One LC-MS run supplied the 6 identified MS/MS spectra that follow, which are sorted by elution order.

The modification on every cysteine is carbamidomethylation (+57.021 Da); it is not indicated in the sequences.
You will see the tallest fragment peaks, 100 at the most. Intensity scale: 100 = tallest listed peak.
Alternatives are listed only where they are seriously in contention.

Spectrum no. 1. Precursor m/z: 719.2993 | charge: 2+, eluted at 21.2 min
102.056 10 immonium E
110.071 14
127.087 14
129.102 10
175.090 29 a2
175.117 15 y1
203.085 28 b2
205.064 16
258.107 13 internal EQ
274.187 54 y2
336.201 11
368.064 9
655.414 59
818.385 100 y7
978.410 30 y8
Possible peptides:
* AMEQCPTCADVR	0.90
Explained intensity: 68%

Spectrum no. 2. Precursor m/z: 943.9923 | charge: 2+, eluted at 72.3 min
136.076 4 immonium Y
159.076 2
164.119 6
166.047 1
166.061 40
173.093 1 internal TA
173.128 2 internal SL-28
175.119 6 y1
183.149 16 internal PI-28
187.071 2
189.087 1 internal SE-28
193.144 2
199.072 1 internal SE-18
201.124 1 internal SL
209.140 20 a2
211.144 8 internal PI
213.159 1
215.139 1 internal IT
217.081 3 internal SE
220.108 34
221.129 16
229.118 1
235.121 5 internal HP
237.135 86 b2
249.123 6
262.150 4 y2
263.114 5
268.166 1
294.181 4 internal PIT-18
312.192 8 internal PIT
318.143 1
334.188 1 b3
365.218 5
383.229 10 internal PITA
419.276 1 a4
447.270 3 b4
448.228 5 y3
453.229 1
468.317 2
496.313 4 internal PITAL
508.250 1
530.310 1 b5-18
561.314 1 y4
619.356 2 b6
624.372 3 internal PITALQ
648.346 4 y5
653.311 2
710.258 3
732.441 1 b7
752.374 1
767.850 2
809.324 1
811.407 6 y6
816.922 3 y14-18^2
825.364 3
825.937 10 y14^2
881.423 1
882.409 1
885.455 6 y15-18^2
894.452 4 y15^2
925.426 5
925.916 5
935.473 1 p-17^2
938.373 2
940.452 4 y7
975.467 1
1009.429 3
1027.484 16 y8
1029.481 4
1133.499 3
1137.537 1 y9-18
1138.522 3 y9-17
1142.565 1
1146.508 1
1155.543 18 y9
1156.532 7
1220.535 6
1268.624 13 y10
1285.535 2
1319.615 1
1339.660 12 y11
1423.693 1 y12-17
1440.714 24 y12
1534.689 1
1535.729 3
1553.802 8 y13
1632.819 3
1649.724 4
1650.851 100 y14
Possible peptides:
* VHPITALQSEYSLWSR	0.99
Explained intensity: 69%

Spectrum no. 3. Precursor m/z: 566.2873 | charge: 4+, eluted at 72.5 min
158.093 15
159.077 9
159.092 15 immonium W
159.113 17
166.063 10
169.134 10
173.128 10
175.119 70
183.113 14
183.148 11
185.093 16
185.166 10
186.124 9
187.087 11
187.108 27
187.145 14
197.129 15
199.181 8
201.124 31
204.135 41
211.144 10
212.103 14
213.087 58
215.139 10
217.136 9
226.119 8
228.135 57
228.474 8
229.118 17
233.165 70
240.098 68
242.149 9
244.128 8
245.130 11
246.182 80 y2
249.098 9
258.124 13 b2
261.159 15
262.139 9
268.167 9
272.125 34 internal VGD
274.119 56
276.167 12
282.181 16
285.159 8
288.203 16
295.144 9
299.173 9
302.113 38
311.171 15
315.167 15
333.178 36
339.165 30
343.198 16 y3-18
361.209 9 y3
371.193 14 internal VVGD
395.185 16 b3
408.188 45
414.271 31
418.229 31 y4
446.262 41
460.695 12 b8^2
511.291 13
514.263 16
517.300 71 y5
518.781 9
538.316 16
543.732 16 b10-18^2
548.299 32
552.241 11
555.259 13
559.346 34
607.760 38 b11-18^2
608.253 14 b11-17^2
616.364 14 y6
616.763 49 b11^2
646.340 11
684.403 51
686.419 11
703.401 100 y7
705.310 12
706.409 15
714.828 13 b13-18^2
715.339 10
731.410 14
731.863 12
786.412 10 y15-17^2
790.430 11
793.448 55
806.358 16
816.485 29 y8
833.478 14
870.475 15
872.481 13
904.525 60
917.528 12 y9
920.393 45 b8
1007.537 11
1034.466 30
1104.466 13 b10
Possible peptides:
* AWHAAHMDPSQLTLSVVGDVK	0.99
Explained intensity: 29%

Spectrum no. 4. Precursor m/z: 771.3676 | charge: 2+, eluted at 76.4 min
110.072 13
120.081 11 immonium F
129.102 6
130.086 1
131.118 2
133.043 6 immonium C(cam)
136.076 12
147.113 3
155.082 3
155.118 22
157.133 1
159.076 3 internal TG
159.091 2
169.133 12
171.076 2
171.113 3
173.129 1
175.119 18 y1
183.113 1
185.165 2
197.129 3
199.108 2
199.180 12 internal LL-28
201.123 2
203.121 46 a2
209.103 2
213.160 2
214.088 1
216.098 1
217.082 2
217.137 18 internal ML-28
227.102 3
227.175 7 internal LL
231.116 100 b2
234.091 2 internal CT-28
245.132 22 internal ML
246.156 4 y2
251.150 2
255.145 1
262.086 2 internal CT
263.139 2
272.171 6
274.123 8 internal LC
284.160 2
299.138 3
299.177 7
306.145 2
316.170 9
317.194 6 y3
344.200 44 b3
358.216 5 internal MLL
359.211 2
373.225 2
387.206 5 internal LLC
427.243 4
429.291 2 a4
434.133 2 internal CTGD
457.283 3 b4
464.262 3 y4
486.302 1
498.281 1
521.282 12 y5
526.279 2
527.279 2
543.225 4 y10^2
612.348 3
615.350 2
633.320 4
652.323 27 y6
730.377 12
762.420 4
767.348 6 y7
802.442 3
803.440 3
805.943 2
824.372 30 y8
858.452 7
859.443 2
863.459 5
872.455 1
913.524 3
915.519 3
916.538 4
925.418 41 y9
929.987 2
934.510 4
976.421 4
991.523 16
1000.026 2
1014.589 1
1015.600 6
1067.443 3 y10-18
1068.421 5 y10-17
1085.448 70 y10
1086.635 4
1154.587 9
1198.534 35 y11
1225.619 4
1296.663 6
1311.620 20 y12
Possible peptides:
* VMLLCTGDMGFAAR	0.99
Explained intensity: 68%

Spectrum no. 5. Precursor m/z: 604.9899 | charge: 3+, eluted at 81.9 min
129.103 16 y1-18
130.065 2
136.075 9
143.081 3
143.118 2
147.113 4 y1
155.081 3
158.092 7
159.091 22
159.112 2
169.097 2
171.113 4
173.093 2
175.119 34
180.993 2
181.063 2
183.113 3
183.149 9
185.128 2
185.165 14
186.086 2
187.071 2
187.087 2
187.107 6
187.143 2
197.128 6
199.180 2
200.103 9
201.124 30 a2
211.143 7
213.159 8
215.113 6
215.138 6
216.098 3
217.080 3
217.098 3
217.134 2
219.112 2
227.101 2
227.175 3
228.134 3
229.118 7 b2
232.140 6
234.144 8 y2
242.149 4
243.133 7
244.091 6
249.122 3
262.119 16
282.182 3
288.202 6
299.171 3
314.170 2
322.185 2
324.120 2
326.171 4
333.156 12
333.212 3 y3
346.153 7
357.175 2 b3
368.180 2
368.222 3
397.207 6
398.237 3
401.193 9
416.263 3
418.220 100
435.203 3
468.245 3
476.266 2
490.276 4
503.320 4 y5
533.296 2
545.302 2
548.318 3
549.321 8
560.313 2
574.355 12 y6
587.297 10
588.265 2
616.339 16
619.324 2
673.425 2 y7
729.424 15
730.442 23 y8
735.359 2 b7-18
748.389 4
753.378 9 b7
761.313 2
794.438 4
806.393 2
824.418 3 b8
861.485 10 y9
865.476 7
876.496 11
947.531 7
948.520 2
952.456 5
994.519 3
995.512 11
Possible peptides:
* DLQDPLAAQMGVAAVVSK	0.99
Explained intensity: 20%

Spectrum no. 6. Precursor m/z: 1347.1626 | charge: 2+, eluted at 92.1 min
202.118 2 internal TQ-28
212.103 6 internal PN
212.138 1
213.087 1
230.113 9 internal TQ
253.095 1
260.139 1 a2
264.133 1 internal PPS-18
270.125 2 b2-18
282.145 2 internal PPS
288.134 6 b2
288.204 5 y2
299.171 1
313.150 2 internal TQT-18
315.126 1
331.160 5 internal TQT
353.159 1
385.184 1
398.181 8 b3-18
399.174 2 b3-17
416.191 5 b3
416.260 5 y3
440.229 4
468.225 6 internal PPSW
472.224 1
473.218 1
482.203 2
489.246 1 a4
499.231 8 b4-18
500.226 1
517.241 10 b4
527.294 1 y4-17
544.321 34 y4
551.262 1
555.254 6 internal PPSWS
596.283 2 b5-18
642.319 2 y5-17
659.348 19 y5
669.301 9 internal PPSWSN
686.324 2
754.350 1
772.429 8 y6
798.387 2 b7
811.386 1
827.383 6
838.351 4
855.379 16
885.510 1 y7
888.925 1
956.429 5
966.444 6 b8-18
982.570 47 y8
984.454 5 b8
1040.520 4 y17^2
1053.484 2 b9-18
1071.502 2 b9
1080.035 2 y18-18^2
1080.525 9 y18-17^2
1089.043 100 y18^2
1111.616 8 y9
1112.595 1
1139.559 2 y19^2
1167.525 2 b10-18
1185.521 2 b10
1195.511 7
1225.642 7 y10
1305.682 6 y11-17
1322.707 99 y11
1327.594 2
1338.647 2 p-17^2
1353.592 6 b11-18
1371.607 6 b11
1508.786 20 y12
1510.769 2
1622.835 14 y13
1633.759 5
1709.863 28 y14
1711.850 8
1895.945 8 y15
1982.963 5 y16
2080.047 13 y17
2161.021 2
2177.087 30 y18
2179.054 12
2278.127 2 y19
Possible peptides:
* WTQTPPSWSNWPNEPLIDQQLR	0.99
Explained intensity: 86%

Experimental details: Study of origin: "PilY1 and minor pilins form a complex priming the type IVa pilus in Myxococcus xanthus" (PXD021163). Organism(s): Myxococcus xanthus DK 1622. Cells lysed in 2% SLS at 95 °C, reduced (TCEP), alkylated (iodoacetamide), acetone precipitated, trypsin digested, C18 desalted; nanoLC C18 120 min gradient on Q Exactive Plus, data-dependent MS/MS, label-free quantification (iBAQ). Sample conditions: strain: DK1622 derivative. Protease for the digest: trypsin.